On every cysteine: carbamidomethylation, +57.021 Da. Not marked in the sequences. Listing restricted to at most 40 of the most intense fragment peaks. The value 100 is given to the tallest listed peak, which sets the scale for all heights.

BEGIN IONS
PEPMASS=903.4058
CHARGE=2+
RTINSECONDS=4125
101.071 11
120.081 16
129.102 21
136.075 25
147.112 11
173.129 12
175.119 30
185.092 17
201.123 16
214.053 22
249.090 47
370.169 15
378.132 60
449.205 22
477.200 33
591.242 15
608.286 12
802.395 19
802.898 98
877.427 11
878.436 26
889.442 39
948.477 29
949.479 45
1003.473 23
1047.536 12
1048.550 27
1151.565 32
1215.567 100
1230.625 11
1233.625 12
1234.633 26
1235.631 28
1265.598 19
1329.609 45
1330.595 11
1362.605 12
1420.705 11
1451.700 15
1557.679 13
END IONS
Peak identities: y(10) (1215.567) | b(3) (378.132) | b(2) (249.090) | y(11) (1329.609) | y(7) (889.442) | b(4) (477.200) | y(10)-CH4SO (1151.565) | y(1) (175.119) | a(4) (449.205) | b(2)-CH4SO (185.092) | b(5) (591.242) | y(10)++ (608.286)
Candidates:
  TM[Oxidation]EVNPDNPIM[Oxidation]DELR (almost certain, 99%)
Modified residues: oxidation on M2 and oxidation on M11; Precursor mass error: -0.1 ppm; Matched intensity: 43%; Bonds covered: 6 of 14; Protein: Histidine kinase/HSP90-like ATPase domain-containing protein (AXG93_4689s1050, A0A176WK91); Residues: 608-622; Precursor neutral mass: 1804.797 Da

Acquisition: The sample was sourced from Marchantia polymorpha. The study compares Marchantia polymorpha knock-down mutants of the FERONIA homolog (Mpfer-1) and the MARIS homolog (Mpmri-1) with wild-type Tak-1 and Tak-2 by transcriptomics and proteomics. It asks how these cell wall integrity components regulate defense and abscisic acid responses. Recorded for this sample: run type: fraction series; material: thallus with rhizoids; pooled conditions: Tak-1, Tak-2, Mpfer-1, Mpmri-1; extract: strong cation exchange fractionation; fraction: SCX fraction 5. The sample was digested using trypsin. The spectra come from Q Exactive Plus, and fragmentation was by HCD.